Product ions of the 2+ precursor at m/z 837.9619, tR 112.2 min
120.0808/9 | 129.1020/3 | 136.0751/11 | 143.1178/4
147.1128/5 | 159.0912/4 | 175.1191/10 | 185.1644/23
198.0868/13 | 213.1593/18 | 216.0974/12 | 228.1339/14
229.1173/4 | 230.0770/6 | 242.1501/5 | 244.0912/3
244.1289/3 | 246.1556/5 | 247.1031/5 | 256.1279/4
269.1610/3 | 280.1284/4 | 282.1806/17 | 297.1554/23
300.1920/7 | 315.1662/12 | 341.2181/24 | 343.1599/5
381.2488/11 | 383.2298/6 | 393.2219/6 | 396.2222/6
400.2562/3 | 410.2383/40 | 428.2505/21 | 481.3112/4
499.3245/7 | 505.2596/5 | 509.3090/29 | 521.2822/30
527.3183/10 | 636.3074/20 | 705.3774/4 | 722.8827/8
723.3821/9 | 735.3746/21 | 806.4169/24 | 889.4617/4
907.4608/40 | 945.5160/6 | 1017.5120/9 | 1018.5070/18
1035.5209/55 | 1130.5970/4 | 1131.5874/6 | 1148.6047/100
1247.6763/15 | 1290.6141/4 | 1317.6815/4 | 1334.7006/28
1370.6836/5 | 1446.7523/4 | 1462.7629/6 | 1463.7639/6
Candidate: IVQSVIQTAVDQFAR
Est. probability: 0.99
Modifications: none | Precursor mass error: -0.5 ppm | Cleavages seen: 13 of 14 | Protein match: A-kinase anchor protein 12 (Akap12, Q9WTQ5) | Protein positions: 1509-1523 | Measured neutral mass: 1673.909 Da | Order taken from the database: I1-V2
Assigned peaks: immonium F at 120.08 | y1 at 175.12 | a2 at 185.16 | int(QS-H2O) at 198.09 | b2 at 213.16 | int(QS) at 216.10 | int(VQ) at 228.13 | int(IQ) at 242.15 | int(DQ) at 244.09 | y2 at 246.16 | int(SVI-H2O) at 282.18 | int(VQS-H2O) at 297.16 | int(SVI) at 300.19 | int(VQS) at 315.17 | b3 at 341.22 | int(VDQ) at 343.16 | y3 at 393.22 | a4 at 400.26 | b4-H2O at 410.24 | b4 at 428.25 | a5 at 499.32 | b5-H2O at 509.31 | y4 at 521.28 | b5 at 527.32 | y5 at 636.31 | y13-H2O++ at 722.88 | y13-H2O++ isotope at 723.38 | y6 at 735.37 | y7 at 806.42 | y8 at 907.46 | y9-H2O at 1017.51 | y9 at 1035.52 | y10-H2O at 1130.60 | y10-NH3 at 1131.59 | y10 at 1148.60 | y11 at 1247.68 | y12-NH3 at 1317.68 | y12 at 1334.70 | y13 at 1462.76 | y13 isotope at 1463.76

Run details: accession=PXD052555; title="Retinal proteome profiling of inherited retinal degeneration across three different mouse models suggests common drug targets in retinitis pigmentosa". The sample was obtained from Mus musculus. Digestion: trypsin. MS instrument: Q Exactive | fragmentation: HCD.